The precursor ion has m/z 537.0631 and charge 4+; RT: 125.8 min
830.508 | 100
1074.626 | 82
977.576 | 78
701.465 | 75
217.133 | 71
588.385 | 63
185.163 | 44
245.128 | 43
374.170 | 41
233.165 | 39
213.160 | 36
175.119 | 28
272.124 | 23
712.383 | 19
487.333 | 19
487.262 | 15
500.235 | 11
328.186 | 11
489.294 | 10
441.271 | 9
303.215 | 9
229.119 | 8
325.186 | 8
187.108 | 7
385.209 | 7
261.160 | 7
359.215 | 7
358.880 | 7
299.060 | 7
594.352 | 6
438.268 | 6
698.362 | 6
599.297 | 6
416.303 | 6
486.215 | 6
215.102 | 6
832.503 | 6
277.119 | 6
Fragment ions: 175.12 is y(1), 185.16 is a(2), 187.11 is internal DV-CO, 213.16 is b(2), 215.10 is internal DV, 217.13 is internal PF-CO, 229.12 is internal LD, 233.17 is internal FL-CO, 245.13 is internal PF, 261.16 is internal FL, 272.12 is internal VDG, 277.12 is internal FE, 303.22 is y(2), 328.19 is internal VLD, 358.88 is y(9)^3+, 359.22 is y(9)^3+ 13C, 374.17 is internal PFE, 416.30 is y(3), 441.27 is b(4), 487.33 is y(4), 489.29 is y(8)^2+, 588.39 is y(5), 594.35 is y(10)^2+, 701.47 is y(6), 712.38 is b(7), 830.51 is y(7), 977.58 is y(8), 1074.63 is y(9)
Best match: IVLDVDGVFLPFELTAIKR
Est. probability: 0.99
Elemental formula: C102H165N23O27; Calculated mass: 2144.2245 Da; Explained intensity: 92%; Organism: Streptococcus mutans; Neutral mass: 2144.223 Da

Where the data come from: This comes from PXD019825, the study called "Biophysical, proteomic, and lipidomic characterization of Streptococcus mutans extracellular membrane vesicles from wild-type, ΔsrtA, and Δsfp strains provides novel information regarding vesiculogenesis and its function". The sample derives from Streptococcus mutans serotype C. Conditions of this sample: material: cytoplasmic membrane; medium: Terleckyj defined medium; genotype: srtA deletion. Proteins were digested with trypsin. The instrument was Q Exactive HF.